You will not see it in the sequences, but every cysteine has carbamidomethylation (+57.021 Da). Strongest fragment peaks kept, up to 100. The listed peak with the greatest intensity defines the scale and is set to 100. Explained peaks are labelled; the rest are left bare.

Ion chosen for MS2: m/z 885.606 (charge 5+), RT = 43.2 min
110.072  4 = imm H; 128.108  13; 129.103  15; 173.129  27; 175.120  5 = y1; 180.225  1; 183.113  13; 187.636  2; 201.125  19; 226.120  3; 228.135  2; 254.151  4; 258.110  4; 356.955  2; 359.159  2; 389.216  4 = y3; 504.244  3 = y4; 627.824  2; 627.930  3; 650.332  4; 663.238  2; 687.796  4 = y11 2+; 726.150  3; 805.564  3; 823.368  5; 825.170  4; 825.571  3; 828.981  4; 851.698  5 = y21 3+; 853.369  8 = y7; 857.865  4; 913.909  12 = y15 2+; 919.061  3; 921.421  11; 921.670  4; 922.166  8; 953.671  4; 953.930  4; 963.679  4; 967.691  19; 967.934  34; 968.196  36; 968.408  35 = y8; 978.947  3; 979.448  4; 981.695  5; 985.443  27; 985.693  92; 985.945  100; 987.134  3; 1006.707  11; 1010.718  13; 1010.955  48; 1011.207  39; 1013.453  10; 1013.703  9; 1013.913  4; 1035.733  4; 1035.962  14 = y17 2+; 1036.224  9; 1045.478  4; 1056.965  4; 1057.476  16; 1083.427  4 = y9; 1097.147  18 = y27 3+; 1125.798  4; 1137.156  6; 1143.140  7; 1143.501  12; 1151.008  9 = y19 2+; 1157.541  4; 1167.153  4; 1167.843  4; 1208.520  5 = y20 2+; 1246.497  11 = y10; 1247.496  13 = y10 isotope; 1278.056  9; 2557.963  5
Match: QRVTAGEALAHPYFESLHDTEDEPQVQKYDDSFDDVDR with an M+1 precursor
Reliability: 70%
Could also be: Q[+0.9840]RVTAGEALAHPYFESLHDTEDEPQVQKYDDSFDDVDR 15%

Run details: The sample comes from Homo sapiens. Ions fragmented via HCD.